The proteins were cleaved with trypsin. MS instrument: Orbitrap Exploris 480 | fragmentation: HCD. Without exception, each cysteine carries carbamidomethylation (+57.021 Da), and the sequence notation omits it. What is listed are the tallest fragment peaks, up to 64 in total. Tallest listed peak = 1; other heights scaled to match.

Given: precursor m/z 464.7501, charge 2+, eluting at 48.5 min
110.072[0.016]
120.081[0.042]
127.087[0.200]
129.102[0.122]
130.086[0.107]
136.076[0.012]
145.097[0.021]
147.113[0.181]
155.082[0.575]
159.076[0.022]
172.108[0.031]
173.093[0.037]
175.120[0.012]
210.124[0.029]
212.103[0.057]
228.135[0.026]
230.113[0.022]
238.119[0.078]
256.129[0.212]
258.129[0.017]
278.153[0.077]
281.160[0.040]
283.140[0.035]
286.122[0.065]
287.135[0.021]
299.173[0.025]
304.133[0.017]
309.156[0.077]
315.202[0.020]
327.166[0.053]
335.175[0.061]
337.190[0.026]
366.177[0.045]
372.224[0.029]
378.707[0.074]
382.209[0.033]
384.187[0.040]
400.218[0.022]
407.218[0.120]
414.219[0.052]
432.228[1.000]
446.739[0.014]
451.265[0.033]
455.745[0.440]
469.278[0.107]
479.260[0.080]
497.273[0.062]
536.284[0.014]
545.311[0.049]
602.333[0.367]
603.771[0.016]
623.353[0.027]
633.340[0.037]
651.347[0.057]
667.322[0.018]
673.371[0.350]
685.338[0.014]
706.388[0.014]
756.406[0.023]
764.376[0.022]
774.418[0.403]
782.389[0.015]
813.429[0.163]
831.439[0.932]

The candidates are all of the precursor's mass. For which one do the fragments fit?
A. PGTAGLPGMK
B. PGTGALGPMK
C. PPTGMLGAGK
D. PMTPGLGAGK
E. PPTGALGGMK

Choose A, PGTAGLPGMK. b and y ions matched in the spectrum: 17 for A, 14 for B, 4 for C, 3 for D and 7 for E.

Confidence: high, 99%
Annotation: 127.087 (a(2)), 129.102 (y(1)-H2O), 130.086 (y(1)-NH3), 145.097 (TA-CO internal), 147.113 (y(1)), 155.082 (b(2)), 159.076 (GT internal), 173.093 (TA internal), 212.103 (GTA-H2O internal), 228.135 (a(3)), 230.113 (GTA internal), 238.119 (b(3)-H2O), 256.129 (b(3)), 278.153 (y(2)), 286.122 (PGM internal), 287.135 (GTAG internal), 299.173 (a(4)), 309.156 (b(4)-H2O), 327.166 (b(4)), 335.175 (y(3)), 337.190 (y(7)++), 366.177 (b(5)-H2O), 378.707 (y(8)-H2O++), 384.187 (b(5)), 407.218 (y(9)-H2O++), 414.219 (y(4)-H2O), 432.228 (y(4)), 455.745 (prec-H2O++), 469.278 (a(6)), 479.260 (b(6)-H2O), 497.273 (b(6)), 545.311 (y(5)), 602.333 (y(6)), 623.353 (a(8)), 633.340 (b(8)-H2O), 651.347 (b(8)), 673.371 (y(7)), 756.406 (y(8)-H2O), 764.376 (b(9)-H2O), 774.418 (y(8)), 782.389 (b(9)), 813.429 (y(9)-H2O), 831.439 (y(9))